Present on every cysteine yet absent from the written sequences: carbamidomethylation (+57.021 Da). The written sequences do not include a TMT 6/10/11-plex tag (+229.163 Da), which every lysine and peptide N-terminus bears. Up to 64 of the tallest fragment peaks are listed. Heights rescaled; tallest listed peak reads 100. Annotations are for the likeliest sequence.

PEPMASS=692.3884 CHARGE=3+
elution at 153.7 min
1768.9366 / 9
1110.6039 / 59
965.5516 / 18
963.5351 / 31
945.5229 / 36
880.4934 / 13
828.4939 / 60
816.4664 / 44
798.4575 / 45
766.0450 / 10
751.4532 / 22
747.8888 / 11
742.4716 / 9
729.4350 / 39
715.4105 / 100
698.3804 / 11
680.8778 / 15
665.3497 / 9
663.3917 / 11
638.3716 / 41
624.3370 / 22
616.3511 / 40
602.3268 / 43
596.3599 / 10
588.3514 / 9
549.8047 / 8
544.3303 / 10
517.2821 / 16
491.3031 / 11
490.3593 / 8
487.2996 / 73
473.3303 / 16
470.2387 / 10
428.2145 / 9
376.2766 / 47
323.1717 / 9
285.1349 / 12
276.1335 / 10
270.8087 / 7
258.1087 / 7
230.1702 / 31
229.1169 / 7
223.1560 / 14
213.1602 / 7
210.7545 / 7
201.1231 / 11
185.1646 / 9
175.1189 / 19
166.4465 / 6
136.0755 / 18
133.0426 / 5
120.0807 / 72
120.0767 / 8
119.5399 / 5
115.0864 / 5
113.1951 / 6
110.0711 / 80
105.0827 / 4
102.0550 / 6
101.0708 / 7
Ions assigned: y7+ 715.4105, H immonium 110.0711, y5+ 487.2996, F immonium 120.0807, y8+ 828.4939, b8+ 1110.6039, b6-H2O+ 798.4575, b6+ 816.4664, y6+ 602.3268, b4+ 616.3511, b5+ 729.4350, b7-H2O+ 945.5229, tag ion 230.1702, b7+ 963.5351, b9++ 624.3370, y1+ 175.1189, y9+ 965.5516, b3+ 517.2821, b10++ 680.8778, internal FH 285.1349, y7-NH3+ 698.3804, internal TV 201.1231, internal VL-CO 185.1646, a4+ 588.3514, y12-NH3++ 665.3497, internal LN[Deamidated] 229.1169, internal VL 213.1602
Sequences that fit: {"DATVLSFFHILN[Deamidated]GAALR": "secure"}
Formula: C93[13C]4H152N23[15N]O26
Share of listed intensity explained: 71%
Bond coverage: 11 of 16
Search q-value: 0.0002
Species: Felis catus
Order taken from the database: D1-T3, G13-L16

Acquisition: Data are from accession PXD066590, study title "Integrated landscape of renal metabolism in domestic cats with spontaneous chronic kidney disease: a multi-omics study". Species: Felis catus. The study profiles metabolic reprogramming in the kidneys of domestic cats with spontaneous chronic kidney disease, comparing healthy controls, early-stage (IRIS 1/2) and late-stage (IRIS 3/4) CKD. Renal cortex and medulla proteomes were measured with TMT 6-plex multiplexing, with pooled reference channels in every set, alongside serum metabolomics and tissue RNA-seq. Conditions of this sample: material: kidney medulla. The digest was prepared with trypsin. Analysis was carried out on Orbitrap Fusion Lumos.